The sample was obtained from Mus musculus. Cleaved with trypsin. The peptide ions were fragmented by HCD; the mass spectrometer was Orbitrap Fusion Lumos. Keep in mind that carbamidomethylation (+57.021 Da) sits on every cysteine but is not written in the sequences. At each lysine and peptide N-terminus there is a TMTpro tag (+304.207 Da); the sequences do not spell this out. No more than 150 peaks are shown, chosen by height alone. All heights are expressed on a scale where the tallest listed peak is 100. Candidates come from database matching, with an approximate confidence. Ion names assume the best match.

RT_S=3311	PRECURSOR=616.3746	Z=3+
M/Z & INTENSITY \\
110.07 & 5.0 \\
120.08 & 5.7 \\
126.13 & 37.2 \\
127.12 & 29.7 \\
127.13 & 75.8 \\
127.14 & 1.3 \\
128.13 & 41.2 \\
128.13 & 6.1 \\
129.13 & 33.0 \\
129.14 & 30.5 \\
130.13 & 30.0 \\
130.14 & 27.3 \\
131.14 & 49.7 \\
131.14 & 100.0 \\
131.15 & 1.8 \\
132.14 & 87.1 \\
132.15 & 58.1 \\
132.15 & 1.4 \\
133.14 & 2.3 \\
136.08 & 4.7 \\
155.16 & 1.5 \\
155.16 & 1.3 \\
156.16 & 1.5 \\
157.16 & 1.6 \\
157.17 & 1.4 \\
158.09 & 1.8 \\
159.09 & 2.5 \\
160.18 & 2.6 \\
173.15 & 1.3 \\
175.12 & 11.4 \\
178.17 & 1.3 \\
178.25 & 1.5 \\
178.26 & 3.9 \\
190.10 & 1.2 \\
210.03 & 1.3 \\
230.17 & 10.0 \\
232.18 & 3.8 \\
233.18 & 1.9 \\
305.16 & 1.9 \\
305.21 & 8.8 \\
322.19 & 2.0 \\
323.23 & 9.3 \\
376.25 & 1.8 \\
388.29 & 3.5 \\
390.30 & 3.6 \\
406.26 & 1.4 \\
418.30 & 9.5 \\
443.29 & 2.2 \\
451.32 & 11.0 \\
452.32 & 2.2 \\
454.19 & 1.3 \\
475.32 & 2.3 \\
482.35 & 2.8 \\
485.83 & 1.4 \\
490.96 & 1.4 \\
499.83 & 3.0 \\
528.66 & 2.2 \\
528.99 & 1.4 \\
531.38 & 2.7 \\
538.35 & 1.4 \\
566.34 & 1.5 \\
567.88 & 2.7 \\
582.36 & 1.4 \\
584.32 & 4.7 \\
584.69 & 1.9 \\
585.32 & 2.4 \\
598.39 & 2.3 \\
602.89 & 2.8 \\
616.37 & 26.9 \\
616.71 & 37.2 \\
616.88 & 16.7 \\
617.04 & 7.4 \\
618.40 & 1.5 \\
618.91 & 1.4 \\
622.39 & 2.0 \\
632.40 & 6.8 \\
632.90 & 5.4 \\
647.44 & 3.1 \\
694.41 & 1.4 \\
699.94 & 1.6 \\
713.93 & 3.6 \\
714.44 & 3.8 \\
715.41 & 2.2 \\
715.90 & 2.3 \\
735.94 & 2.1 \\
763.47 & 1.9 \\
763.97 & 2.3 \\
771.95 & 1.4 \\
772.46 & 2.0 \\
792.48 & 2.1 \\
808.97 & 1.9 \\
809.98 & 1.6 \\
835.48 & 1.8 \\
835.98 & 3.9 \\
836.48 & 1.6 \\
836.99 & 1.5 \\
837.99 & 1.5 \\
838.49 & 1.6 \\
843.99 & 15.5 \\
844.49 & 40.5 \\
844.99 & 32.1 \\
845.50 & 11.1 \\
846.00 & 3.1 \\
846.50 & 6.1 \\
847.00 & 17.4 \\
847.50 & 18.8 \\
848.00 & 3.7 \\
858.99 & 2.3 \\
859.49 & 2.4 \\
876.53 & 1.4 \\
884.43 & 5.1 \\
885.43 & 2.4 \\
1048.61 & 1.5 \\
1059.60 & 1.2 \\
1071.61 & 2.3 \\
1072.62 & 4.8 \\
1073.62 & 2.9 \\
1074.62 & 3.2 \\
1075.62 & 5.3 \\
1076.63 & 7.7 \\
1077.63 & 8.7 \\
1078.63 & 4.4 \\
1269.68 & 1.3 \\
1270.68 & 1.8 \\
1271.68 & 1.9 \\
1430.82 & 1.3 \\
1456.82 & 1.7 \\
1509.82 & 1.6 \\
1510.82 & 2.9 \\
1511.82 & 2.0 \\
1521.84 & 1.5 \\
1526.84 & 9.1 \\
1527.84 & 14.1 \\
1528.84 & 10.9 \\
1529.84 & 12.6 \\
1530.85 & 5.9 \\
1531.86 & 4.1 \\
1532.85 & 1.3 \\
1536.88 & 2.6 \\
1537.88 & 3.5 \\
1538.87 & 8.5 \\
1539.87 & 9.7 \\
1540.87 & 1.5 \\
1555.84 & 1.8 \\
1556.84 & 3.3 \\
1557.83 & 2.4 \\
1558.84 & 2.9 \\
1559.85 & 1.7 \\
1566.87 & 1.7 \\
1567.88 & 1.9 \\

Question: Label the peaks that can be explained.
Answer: 131.14: tag reporter, 132.14: tag reporter, 127.13: tag reporter, 132.15: tag reporter, 131.14: tag reporter, 128.13: tag reporter, 616.71: p^3 13C, 126.13: tag reporter, 129.13: tag reporter, 129.14: tag reporter, 130.13: tag reporter, 127.12: tag reporter, 130.14: tag reporter, 616.37: p^3, 175.12: y1, 418.30: b1, 305.21: intact tag, 617.04: p^3 13C2, 632.40: b6^2, 128.13: tag reporter, 120.08: immonium F, 632.90: b6^2 13C, 884.43: y7, 136.08: immonium Y, 584.32: y4, 714.44: b7^2 13C, 713.93: b7^2, 390.30: a1, 482.35: b3^2, 531.38: b2, 567.88: b5^2, 585.32: y4 13C, 885.43: y7 13C, 133.14: tag reporter, 763.97: b8^2 13C, 715.41: y9^2, 322.19: y2, 763.47: b8^2, 305.16: y2-17, 158.09: y1-17, 131.15: tag reporter, 132.15: tag reporter, 127.14: tag reporter

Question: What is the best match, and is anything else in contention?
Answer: IIKGNEYVFR
Posterior probability: 0.99
Competing matches: nothing close

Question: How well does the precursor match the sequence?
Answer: That is an error of +3.1 ppm, since the calculated m/z is 616.3727.

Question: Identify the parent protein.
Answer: Titin (Ttn, A2ASS6), residues 28819 to 28828.

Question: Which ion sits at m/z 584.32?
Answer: m/z 584.32: y4, the last 4 residues (YVFR), charge 1+.